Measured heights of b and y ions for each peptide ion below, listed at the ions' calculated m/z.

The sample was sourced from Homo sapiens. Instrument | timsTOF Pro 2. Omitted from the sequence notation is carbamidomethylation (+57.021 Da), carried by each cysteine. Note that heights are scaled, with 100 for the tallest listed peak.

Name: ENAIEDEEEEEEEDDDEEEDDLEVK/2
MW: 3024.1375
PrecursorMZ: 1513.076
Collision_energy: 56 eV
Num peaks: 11
375.224 28 y3
428.214 52 b4
557.257 57 b5
603.335 52 y5
801.326 66 b7
930.369 6 b8
1105.490 7 y9
1188.454 43 b10
1317.496 40 b11
1446.539 30 b12
1579.613 100 y13

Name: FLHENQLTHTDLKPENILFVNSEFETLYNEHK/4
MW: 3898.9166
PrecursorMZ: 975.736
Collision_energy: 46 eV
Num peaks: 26
398.219 64 b3
527.257 52 y4
527.261 39 b4
641.304 37 b5
655.307 38 y10++
668.818 39 b11++
690.321 58 y5
698.823 54 y11++
755.844 60 y12++
789.407 38 b13++
803.405 51 y6
805.378 42 y13++
882.447 16 b7
904.452 41 y7
959.476 31 b16++
983.495 21 b8
1016.018 100 b17++
1033.495 31 y8
1072.560 39 b18++
1120.553 44 b9
1146.095 21 b19++
1162.066 28 y19++
1180.563 51 y9
1309.606 15 y10
1449.712 36 b12
1609.749 31 y13

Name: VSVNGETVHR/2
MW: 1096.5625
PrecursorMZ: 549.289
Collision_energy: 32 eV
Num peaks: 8
312.178 27 y2
411.246 40 y3
512.294 61 y4
641.337 27 y5
698.358 46 y6
812.401 100 y7
911.469 20 y8
998.501 25 y9

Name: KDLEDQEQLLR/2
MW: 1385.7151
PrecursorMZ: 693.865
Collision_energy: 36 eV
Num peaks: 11
244.129 96 b2
486.256 49 b4
601.283 100 b5
658.388 68 y5
786.447 48 y6
901.474 92 y7
1030.516 37 y8
1099.527 88 b9
1143.600 43 y9
1212.611 46 b10
1258.627 65 y10

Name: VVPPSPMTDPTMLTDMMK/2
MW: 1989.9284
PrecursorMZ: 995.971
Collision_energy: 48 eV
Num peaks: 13
278.153 68 y2
393.250 100 b4
409.194 58 y3
524.221 5 y4
625.268 41 y5
708.375 44 b7
809.423 30 b8
869.393 49 y7
924.450 24 b9
970.441 36 y8
1067.493 47 y9
1182.520 32 y10
1511.661 10 y13

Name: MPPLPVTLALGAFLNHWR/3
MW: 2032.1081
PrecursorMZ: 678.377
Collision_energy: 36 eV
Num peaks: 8
498.257 65 y3
699.886 67 y12++
736.406 43 b7
872.453 53 y6
943.490 31 y7
951.541 42 y17++
1000.511 100 y8
1398.764 46 y12

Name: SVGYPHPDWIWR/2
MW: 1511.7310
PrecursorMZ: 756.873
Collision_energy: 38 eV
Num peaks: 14
361.198 29 y2
407.193 16 b4
474.282 17 y3
504.245 25 b5
641.304 11 b6
660.362 14 y4
738.357 18 b7
775.389 9 y5
853.384 34 b8
872.441 100 y6
1009.500 14 y7
1106.553 37 y8
1152.547 6 b10
1326.638 18 y10

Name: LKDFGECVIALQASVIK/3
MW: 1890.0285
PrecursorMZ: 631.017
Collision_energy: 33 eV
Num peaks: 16
357.213 62 b3
425.692 89 b7++
446.297 49 y4
475.226 94 b8++
504.282 100 b4
517.334 74 y5
645.393 66 y6
690.346 71 b6
723.377 82 b13++
758.477 59 y7
829.514 27 y8
850.376 33 b7
942.598 54 y9
949.445 44 b8
1062.529 67 b9
1133.566 30 b10

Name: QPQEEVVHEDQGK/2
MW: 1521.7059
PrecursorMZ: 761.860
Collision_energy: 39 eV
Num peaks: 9
332.193 28 y3
576.262 49 y5
713.321 100 y6
810.399 41 b7
812.390 33 y7
911.458 20 y8
1040.501 49 y9
1076.501 15 b9
1169.543 31 y10

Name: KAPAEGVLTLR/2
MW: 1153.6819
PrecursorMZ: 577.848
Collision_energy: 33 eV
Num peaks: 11
288.203 22 y2
389.251 30 y3
497.272 16 b5
502.335 34 y4
601.403 39 y5
658.425 41 y6
766.446 2 b8
787.467 56 y7
858.504 44 y8
955.557 95 y9
1026.594 100 y10

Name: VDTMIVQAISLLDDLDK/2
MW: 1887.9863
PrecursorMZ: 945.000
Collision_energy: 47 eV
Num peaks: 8
316.150 36 b3
447.191 83 b4
560.275 100 b5
659.343 66 b6
718.362 53 y6
858.439 61 b8
918.478 57 y8
1102.599 30 y10